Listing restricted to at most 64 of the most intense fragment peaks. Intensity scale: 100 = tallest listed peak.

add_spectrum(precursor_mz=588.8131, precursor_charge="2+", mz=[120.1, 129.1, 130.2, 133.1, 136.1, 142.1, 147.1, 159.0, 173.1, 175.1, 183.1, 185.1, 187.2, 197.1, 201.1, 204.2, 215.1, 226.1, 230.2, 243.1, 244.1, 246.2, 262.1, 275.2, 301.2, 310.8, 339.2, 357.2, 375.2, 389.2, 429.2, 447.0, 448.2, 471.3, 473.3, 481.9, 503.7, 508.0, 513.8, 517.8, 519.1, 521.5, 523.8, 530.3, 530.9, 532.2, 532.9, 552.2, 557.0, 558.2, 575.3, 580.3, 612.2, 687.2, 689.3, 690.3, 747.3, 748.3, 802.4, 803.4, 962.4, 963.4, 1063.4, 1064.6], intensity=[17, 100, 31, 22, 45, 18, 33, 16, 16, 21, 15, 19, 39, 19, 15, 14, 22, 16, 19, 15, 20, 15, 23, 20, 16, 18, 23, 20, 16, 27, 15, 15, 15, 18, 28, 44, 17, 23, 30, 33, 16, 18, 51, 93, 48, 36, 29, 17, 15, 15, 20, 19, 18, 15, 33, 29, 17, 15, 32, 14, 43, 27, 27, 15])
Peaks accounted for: [(147.1, "y1 +K"), (275.2, "y2 +K"), (389.2, "y3 +N"), (575.3, "y4 +W"), (689.3, "y5 +N"), (802.4, "y6 +L"), (962.4, "y7 +C[+57.0215]"), (481.9, "y7(2+)"), (1063.4, "y8 +T"), (532.2, "y8(2+)"), (215.1, "b2 +IT"), (375.2, "b3 +C[+57.0215]"), (129.1, "y1-H2O"), (197.1, "b2-H2O"), (357.2, "b3-H2O"), (187.2, "a2"), (159.0, "immonium W"), (803.4, "y6+i"), (963.4, "y7+i"), (1064.6, "y8+i")]
Proposed peptide: ITC[+57.0215]LNWNKK
Reliability: 99%
Calculated monoisotopic mass: 1175.6121 Da
Precursor error: -0.4 ppm
Matched intensity: 38%
Neutral mass: 1175.612 Da

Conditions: Species sampled: Plasmodium berghei anka. Experimental condition: strain: ANKA. Expect fragment mass errors of up to 0.5 m/z.